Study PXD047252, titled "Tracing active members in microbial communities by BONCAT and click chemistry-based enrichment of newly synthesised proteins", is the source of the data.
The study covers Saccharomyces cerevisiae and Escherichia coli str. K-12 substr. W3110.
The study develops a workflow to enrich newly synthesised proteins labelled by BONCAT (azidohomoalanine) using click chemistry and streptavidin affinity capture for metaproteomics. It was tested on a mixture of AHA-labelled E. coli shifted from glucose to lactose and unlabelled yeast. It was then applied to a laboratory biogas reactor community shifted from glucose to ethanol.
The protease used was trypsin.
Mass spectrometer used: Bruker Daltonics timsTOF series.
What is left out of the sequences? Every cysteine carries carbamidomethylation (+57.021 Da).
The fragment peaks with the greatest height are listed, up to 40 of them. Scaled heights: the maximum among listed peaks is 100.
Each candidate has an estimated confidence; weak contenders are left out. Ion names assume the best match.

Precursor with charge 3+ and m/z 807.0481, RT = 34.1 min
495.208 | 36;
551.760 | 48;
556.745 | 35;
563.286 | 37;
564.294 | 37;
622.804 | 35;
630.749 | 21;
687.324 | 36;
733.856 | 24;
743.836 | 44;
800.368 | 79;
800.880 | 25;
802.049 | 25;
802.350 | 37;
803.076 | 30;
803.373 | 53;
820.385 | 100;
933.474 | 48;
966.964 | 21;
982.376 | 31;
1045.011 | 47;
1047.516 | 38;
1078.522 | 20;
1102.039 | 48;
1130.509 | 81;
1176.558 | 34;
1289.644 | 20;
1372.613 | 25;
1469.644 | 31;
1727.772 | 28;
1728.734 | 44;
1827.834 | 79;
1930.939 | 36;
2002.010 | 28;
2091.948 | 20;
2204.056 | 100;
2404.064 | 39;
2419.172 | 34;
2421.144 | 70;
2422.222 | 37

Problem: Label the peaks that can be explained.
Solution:
  556.75 b10-H2O++
  563.29 y5
  743.84 b13++
  820.39 y7
  933.47 y8
  1045.01 y18++
  1047.52 y9
  1102.04 y19++
  1130.51 b10
  1176.56 y10
  1289.64 y11
  1469.64 b13-NH3
  1930.94 y16
  2002.01 y17

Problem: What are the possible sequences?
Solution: SENSAERDQLLENLQEGMEVK
Reliability: 0.99

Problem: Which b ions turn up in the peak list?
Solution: b10 and b13.

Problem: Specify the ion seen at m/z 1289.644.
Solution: m/z 1289.644: y11, the last 11 residues (LENLQEGMEVK), charge 1+.

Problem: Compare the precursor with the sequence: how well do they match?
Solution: The error is -4.5 ppm, given a calculated m/z of 807.0517.

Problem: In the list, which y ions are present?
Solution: y5, y7, y8, y9, y10, y11, y16, y17, y18 and y19.